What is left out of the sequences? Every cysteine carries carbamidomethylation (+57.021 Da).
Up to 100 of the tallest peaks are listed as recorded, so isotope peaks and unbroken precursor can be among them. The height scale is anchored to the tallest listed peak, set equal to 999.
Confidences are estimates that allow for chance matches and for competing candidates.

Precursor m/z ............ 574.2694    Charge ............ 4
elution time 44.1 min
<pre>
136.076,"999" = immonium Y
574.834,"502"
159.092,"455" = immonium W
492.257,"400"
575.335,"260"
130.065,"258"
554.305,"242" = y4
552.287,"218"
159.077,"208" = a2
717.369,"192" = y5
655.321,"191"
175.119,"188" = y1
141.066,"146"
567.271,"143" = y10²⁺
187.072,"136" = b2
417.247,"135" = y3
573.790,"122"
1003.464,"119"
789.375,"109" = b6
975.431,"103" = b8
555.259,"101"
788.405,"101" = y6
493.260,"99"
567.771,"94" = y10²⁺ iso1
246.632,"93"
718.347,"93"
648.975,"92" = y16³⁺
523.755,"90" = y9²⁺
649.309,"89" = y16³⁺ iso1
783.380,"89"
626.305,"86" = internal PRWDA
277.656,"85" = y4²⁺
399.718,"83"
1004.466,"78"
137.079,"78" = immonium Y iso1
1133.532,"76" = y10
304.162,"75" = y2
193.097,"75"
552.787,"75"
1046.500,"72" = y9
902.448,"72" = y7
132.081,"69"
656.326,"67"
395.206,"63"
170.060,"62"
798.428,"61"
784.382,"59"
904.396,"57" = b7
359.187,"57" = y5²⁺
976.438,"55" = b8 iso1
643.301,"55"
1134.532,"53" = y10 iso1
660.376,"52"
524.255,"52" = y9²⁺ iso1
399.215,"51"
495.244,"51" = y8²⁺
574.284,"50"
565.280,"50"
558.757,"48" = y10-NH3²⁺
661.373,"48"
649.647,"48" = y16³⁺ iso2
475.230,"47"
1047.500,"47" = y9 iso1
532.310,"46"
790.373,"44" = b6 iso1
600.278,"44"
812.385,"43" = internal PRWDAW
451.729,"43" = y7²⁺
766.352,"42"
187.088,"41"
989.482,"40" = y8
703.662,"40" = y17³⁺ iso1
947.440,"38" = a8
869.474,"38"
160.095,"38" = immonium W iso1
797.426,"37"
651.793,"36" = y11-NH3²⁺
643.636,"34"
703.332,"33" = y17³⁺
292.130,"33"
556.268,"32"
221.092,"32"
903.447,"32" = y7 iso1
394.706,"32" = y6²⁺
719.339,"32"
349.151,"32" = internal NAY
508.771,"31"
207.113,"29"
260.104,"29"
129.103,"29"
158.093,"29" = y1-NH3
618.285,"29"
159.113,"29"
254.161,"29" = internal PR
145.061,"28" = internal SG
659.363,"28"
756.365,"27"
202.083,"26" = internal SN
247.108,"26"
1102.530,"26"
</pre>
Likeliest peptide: GEYPRWDAWSGSNAYHIER (confidence 0.99)
Modified residues: none
Mass error: +8.0 ppm
Backbone bonds with an ion: 15 of 18
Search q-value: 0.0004
Protein match: Beta-crystallin A3 (CRYBA1, P05813)
Species: Homo sapiens
Neutral mass: 2293.048 Da
Residues whose order the peaks leave open: G1-E2, P4-W6
Another precursor seems to contribute: VSSGTWVGYQYPGYR, 3+, precursor 573.94. Ions: y3 395.206, y4 492.257, b6 618.285, y5 655.321, y6 783.380, y8 1003.464, y9 1102.530

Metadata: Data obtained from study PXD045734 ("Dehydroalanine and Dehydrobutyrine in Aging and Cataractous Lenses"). The sample analysed here came from Homo sapiens. Sample conditions: material: lens fiber cells; extract: urea-insoluble fraction; lens region: inner nucleus. The peptides result from digestion with trypsin. Acquired on Q Exactive with HCD.